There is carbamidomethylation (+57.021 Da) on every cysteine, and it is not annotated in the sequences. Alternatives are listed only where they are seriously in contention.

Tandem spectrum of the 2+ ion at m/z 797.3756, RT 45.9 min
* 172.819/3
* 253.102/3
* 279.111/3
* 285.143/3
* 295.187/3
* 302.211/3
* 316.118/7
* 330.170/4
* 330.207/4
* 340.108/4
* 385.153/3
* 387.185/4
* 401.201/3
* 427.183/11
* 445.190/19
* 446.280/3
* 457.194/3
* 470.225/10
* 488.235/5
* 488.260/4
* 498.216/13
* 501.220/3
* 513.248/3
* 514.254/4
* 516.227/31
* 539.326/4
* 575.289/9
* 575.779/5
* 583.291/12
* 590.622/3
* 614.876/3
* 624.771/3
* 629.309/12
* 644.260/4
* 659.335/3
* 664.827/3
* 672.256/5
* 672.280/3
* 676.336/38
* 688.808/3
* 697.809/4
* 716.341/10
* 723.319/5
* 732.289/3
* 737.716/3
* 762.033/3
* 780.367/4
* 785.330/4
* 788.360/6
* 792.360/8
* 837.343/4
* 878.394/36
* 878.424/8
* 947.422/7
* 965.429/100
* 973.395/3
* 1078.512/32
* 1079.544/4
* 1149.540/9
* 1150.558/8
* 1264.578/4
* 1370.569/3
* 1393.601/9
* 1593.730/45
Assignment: SLEDALSSDTSGHFK
Estimated confidence: firm
Elemental formula: C67H104N18O27
Theoretical neutral mass: 1592.7318 Da
Matched intensity: 69%
Cleavages seen: 9 of 14
Source protein: Annexin A6 (ANXA6, P79134)
Protein positions: 484-498
Organism: Bos taurus
Measured neutral mass: 1592.737 Da
Ions assigned:
387.185: y(7)-H2O^2
427.183: b(4)-H2O
445.190: b(4)
488.235: a(5)
488.260: y(4)
498.216: b(5)-H2O
516.227: b(5)
575.289: y(5)
629.309: b(6)
676.336: y(6)
716.341: b(7)
788.360: prec-H2O^2
878.394: y(8)
947.422: y(9)-H2O
965.429: y(9)
1078.512: y(10)
1149.540: y(11)
1264.578: y(12)
1393.601: y(13)
1593.730: prec

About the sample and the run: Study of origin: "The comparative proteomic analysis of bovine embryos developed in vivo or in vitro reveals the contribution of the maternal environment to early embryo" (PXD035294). Taxonomy: Bos taurus. Experimental condition: material: pool of 4 embryos; time: 8-12 cell stage. Enzymatic digestion was performed using trypsin. Instrument = timsTOF.